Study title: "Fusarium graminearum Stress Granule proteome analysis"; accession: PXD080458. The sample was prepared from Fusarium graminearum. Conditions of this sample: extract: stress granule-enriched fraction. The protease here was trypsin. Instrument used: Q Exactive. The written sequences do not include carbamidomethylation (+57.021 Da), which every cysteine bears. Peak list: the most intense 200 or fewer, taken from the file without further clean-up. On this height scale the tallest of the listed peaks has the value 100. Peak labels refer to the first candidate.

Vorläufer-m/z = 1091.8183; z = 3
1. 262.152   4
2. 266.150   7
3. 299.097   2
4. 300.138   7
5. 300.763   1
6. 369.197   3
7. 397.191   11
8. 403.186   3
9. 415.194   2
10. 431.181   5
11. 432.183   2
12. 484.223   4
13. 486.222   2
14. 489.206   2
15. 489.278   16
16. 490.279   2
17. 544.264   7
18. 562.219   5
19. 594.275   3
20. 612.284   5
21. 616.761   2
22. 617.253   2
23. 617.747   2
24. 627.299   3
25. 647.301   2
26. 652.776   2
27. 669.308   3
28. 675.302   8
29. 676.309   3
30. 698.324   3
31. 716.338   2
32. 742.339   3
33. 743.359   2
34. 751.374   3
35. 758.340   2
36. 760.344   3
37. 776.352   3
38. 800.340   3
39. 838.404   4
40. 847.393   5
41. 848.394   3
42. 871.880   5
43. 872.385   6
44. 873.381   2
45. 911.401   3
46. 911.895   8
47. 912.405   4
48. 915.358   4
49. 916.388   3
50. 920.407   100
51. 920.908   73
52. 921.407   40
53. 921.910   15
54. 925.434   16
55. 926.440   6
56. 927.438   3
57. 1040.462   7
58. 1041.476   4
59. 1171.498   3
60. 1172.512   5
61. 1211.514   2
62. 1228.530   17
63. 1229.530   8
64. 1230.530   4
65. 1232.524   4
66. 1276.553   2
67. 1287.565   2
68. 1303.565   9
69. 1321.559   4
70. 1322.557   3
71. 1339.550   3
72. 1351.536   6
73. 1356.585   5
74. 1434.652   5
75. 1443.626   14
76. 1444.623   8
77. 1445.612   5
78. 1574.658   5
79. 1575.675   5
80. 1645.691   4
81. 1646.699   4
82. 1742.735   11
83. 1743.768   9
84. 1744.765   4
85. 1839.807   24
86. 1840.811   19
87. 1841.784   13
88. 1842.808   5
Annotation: y(2) (262.152), y(4) (489.278), y(6) (751.374), y(7) (838.404), y(8) (925.434), y(9) (1040.462), y(10) (1171.498), y(11) (1228.530), y(12) (1356.585), y(13) (1443.626), y(14) (1574.658), y(15) (1645.691), y(16) (1742.735), y(16)++ (871.880), y(17) (1839.807), y(17)++ (920.407), b(3) (300.138), b(4) (431.181), b(5) (562.219), b(6) (675.302), b(7) (776.352), b(8) (847.393), b(13) (1321.559), b(14) (1434.652), y(11)-NH3 (1211.514), y(12)-NH3 (1339.550), y(17)-H2O++ (911.401), y(17)-NH3++ (911.895), b(7)-H2O (758.340), b(12)-H2O (1232.524), b(13)-H2O (1303.565), a(4) (403.186), internal PPA (266.150), internal PPAM (397.191), internal PPAMS (484.223), internal PAMMI (544.264), internal PPAMSQ (612.284), b(4) iso1 (432.183), y(4) iso1 (490.279), b(6) iso1 (676.309), b(8) iso1 (848.394), y(16)++ iso1 (872.385), y(17)-NH3++ iso1 (912.405), y(17)++ iso1 (920.908), y(17)++ iso2 (921.407), y(17)++ iso3 (921.910), y(8) iso1 (926.440), y(8) iso2 (927.438), y(10) iso1 (1172.512), y(11) iso1 (1229.530), y(11) iso2 (1230.530), b(13) iso1 (1322.557), y(13) iso1 (1444.623), y(14) iso1 (1575.675), y(15) iso1 (1646.699), y(17) iso1 (1840.811)
Suggested sequence: MPAMMITASNDSALPPAMSQGMDSSFDNLSR [high, 99%]
Molecular formula: C134H217N37O48S5
Monoisotopic mass: 3272.4280 Da
Error: +1.5 ppm
Intensity explained: 84%
Backbone bonds with an ion: 21 of 30
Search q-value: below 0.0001
Stretches of unproven order: M1-A3, S9-A13, F26-D27, N28-L29, S30-R31